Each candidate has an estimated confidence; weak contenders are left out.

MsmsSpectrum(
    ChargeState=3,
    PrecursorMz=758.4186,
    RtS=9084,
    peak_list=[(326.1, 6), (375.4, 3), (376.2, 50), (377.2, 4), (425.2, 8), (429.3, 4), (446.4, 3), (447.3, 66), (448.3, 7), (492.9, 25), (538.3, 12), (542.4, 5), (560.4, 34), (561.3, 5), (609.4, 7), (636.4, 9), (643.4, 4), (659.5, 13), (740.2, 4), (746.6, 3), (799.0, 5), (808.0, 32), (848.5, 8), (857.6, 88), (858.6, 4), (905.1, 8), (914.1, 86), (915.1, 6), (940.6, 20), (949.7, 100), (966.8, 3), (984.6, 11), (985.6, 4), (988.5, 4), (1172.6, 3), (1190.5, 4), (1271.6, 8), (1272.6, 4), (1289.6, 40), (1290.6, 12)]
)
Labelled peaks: 376.2 y(1)+ +K(+229.16), 447.3 y(2)+ +A, 560.4 y(3)+ +L, 659.5 y(4)+ +V, 984.6 y(7)+ +PEV, 492.9 y(7)++, 643.4 y(10)++ +TTV, 988.5 b(9)+, 1190.5 b(11)+ +TT, 1289.6 b(12)+ +V, 808.0 b(15)++ +PEV, 857.6 b(16)++ +V, 914.1 b(17)++ +L, 949.7 b(18)++ +A, 1172.6 b(11)-H2O+, 1271.6 b(12)-H2O+, 636.4 b(12)-H2O++, 799.0 b(15)-H2O++, 848.5 b(16)-H2O++, 905.1 b(17)-H2O++, 940.6 b(18)-H2O++, 377.2 y(1)+ isotope, 448.3 y(2)+ isotope, 561.3 y(3)+ isotope, 985.6 y(7)+ isotope, 1290.6 b(12)+ isotope
Interpretation: TWGADVINMTTVPEVVLAK(+229.16)
Probability: 90%
PTMs: a TMT 6/10/11-plex tag on K19
Chemical formula: C100[13C]4H170N23[15N]O30S
Calculated mass: 2272.2340 Da
Precursor error: -0.0 ppm
Matched intensity: 90%
Source protein: S-methyl-5'-thioadenosine phosphorylase (MTAP, Q13126)
Species: Homo sapiens

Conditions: The sample was obtained from Homo sapiens. Sample details: strain: SH-SY5Y; material: cell lysate; extract: streptavidin enrichment of probe-labelled proteins. Digestion was done with trypsin. Run on Orbitrap Fusion Lumos, fragmented with CID. Fragment m/z values are accurate only to about 0.5.